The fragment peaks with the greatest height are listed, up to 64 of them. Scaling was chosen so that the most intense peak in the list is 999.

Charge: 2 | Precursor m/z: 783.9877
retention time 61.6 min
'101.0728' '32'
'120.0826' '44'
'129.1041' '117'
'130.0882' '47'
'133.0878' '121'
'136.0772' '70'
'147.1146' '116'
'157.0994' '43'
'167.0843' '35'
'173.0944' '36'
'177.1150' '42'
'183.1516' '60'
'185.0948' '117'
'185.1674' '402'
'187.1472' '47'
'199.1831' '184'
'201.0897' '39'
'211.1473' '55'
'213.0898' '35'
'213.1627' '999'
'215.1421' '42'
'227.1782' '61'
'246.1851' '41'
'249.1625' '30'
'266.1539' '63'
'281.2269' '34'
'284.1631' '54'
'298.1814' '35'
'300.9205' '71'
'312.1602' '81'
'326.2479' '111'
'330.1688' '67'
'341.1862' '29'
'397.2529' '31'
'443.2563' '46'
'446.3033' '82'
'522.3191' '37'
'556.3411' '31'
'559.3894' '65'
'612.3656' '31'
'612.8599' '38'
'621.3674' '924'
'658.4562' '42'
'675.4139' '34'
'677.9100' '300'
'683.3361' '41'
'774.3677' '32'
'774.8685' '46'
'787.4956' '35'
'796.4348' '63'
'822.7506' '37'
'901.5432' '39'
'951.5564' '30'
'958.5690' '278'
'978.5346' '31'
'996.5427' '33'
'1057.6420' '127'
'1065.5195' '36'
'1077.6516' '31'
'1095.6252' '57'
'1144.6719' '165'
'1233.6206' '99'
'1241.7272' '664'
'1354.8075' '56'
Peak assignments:
* 147.1146 = y1+ +K
* 246.1851 = y2+ +V
* 446.3033 = y4+ +SL
* 559.3894 = y5+ +I
* 658.4562 = y6+ +V
* 787.4956 = y7+ +E
* 901.5432 = y8+ +N
* 958.5690 = y9+ +G
* 1057.6420 = y10+ +V
* 1144.6719 = y11+ +S
* 1241.7272 = y12+ +P
* 621.3674 = y12++
* 1354.8075 = y13+ +L
* 677.9100 = y13++
* 213.1627 = b2+ +IV
* 326.2479 = b3+ +L
* 129.1041 = y1-H2O+
* 130.0882 = y1-NH3+
* 612.3656 = y12-H2O++
* 185.1674 = a2+
* 157.0994 = int VG
* 167.0843 = int PS-H2O
* 183.1516 = int LP-CO
* 185.0948 = int PS
* 211.1473 = int LP
* 266.1539 = int PSV-H2O
* 284.1631 = int PSV
* 298.1814 = int LPS
* 341.1862 = int PSVG
* 397.2529 = int VLPS
Possible sequences:
1. IVLPSVGNEVISLVK | 0.99
Chemical formula: C72H127N17O21 | Theoretical neutral mass: 1565.9392 Da | Precursor mass error: +13.8 ppm | Intensity explained: 75% | Backbone bonds with an ion: 12 of 14 | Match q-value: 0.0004 | Order taken from the database: I1-V2, S12-L13

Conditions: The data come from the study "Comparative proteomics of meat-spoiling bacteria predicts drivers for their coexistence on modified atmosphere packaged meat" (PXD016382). Experimental condition: material: bacterial cells; medium: meat simulation medium; time: exponential growth phase. Proteins were digested with trypsin. The instrument in this experiment was Q Exactive HF-X; ions were fragmented by HCD.